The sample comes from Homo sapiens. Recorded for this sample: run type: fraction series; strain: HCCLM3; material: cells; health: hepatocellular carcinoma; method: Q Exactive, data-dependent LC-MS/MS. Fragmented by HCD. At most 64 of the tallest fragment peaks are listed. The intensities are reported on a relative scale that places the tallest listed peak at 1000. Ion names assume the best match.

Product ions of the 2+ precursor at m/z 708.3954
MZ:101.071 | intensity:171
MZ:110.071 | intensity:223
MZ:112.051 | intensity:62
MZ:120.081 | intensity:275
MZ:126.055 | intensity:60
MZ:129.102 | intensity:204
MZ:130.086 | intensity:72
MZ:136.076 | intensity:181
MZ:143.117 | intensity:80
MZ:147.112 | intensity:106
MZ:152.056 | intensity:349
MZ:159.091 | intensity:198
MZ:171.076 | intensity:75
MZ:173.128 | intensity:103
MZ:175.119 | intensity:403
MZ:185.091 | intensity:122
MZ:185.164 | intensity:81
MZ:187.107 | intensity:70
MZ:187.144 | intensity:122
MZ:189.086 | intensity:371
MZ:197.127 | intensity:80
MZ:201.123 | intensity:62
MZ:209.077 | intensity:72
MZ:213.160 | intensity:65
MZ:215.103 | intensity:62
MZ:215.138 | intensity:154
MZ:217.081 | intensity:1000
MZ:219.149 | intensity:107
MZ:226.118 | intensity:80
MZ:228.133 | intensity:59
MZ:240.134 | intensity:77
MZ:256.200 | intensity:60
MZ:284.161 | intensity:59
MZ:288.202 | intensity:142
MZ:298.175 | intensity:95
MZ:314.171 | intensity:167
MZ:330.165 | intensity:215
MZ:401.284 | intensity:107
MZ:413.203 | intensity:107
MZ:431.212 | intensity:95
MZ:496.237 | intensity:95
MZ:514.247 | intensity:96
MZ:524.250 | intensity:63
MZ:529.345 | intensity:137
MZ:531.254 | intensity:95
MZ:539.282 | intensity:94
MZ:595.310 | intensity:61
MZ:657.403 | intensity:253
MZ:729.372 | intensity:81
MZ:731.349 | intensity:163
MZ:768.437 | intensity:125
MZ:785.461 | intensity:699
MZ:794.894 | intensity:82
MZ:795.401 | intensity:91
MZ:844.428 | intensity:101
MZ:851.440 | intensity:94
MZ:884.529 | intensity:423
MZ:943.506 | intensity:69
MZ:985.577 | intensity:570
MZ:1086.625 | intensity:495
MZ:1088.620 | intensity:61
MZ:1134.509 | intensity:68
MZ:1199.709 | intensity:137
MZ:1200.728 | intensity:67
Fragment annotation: 175.119 [y1 +R]; 288.202 [y2 +I]; 401.284 [y3 +L]; 529.345 [y4 +Q]; 657.403 [y5 +Q]; 785.461 [y6 +Q]; 884.529 [y7 +V]; 985.577 [y8 +T]; 1086.625 [y9 +T]; 1199.709 [y10 +L]; 217.081 [b2 +SE]; 330.165 [b3 +L]; 431.212 [b4 +T]; 768.437 [y6-NH3]; 413.203 [b4-H2O]; 514.247 [b5-H2O]; 189.086 [a2]; 173.128 [internal-TV-CO]; 187.144 [internal-LT-CO]; 197.127 [internal-LT-H2O]; 201.123 [internal-TV]; 215.138 [internal-LT]; 228.133 [internal-VQ]; 101.071 [immonium Q]
Top hit: SELTTVQQQLIR
Confidence: 0.99
Mass error: -1.2 ppm | Matched intensity: 59% | Backbone bonds with an ion: 10 of 11 | Protein: Exportin-T (XPOT, O43592) | Location: 69-80